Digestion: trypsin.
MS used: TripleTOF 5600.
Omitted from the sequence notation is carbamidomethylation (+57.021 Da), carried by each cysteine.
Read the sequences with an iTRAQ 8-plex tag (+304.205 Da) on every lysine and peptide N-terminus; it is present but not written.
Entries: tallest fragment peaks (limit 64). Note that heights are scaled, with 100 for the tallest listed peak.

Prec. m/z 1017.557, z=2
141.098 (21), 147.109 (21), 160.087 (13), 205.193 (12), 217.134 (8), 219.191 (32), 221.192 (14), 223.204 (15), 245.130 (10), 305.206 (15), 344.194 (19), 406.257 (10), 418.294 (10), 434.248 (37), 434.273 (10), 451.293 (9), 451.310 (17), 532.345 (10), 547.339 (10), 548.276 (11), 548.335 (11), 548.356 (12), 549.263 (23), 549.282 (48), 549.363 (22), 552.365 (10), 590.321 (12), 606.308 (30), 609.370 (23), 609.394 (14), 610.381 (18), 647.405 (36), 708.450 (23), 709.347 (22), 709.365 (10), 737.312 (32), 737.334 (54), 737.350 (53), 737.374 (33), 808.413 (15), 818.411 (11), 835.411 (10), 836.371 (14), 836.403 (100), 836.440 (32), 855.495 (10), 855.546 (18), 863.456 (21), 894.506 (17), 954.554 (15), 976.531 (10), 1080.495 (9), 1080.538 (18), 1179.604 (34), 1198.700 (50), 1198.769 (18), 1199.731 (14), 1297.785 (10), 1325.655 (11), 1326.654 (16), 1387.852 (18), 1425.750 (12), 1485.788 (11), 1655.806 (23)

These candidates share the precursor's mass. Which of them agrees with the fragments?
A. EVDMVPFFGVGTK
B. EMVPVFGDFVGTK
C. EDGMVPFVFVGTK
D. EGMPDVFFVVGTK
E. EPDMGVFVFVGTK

C.

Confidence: 0.99
Annotation:
b5: 836.403
b4: 737.350
y8: 1198.700
b2: 549.282
b1: 434.248
b8: 1179.604
b3: 606.308
y4: 708.450
a4: 709.347
b7: 1080.538
y1: 451.310
b9: 1326.654
a5: 808.413
y3: 609.394
b10: 1425.750
b5-H2O: 818.411
y2: 552.365
a1: 406.257
y9: 1297.785